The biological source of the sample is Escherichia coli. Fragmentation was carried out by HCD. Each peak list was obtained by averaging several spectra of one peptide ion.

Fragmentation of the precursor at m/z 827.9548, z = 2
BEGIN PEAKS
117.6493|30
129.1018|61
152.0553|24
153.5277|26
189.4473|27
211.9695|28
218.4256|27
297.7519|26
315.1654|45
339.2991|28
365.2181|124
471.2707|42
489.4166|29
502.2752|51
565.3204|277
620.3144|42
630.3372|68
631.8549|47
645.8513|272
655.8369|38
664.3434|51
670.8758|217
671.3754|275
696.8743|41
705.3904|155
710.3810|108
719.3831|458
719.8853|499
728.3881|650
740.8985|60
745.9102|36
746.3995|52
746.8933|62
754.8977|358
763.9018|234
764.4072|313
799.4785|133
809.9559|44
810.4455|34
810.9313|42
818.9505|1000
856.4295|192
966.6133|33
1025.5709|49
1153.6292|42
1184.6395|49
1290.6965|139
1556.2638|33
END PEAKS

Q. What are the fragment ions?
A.
y3 +FAK	365.2181
y4 +H	502.2752
y6 +AG	630.3372
y8 +PE	856.4295
y11 +VTK	1184.6395
y12++ +R	670.8758
y13++ +N(+0.98)	728.3881
y14++ +A	763.9018
b3 +KAN(+0.98)	315.1654
b4 +R	471.2707
b6 +VT	671.3754
b7 +K	799.4785
b9 +PE	1025.5709
b11 +AG	1153.6292
b12 +H	1290.6965
b12++	645.8513
b13++ +F	719.3831
b14++ +A	754.8977
y1-H2O	129.1018
b13-H2O++	710.3810
precursor-H2O++	818.9505
b13++ 13C	719.8853
y14++ 13C	764.4072

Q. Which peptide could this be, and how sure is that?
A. KAN(+0.98)RVTKPEAGHFAK, probability 0.99

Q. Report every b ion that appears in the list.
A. b3, b4, b6, b7, b9, b11, b12, b13 and b14.

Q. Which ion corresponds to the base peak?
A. The signal at m/z 818.9505 corresponds to precursor-H2O++, namely the whole peptide after loss of water.

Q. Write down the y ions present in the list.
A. y3, y4, y6, y8, y11, y12, y13 and y14.

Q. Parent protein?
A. Large ribosomal subunit protein uL3 (rplC, P60438), residues 56 to 70.